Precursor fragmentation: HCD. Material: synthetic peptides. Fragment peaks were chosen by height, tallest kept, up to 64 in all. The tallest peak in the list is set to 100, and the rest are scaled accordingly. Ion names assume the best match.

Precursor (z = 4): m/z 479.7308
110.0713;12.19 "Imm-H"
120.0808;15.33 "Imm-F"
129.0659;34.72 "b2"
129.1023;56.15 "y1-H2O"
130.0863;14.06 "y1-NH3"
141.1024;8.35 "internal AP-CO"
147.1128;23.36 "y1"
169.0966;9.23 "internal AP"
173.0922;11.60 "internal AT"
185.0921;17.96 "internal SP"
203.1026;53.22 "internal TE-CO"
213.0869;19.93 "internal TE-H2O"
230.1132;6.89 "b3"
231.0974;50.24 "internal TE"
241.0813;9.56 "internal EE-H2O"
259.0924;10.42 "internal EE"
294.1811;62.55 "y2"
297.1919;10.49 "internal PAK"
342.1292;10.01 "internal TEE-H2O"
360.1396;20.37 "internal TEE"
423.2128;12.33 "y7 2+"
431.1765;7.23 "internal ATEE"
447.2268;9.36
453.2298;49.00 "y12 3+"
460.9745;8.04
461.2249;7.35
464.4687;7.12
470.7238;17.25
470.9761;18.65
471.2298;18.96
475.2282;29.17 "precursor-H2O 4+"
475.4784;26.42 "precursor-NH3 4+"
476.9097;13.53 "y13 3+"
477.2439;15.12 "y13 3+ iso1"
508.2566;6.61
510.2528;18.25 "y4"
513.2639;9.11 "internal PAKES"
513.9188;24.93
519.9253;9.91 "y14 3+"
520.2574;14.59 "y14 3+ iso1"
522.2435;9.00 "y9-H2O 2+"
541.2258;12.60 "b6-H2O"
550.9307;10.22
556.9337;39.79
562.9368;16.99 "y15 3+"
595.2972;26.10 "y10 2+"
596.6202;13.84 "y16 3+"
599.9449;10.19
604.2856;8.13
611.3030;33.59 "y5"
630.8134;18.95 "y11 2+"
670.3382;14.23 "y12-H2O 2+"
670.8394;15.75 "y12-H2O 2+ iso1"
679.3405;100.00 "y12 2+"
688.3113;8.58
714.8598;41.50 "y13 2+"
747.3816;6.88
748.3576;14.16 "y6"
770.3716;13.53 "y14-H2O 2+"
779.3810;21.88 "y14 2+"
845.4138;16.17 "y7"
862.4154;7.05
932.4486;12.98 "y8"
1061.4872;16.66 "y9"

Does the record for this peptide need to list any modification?
No, nothing to report.

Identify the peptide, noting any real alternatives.
#1 GATEEAPAKESPHTSEFK [secure, 99%]

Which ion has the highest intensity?
m/z 679.3405: y12 2+, the last 12 residues (PAKESPHTSEFK), charge 2+.

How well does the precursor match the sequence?
Calculated m/z: 479.7313; error: -1.0 ppm.

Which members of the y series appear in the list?
y1, y2, y4, y5, y6, y7, y8, y9, y10, y11, y12, y13, y14, y15 and y16.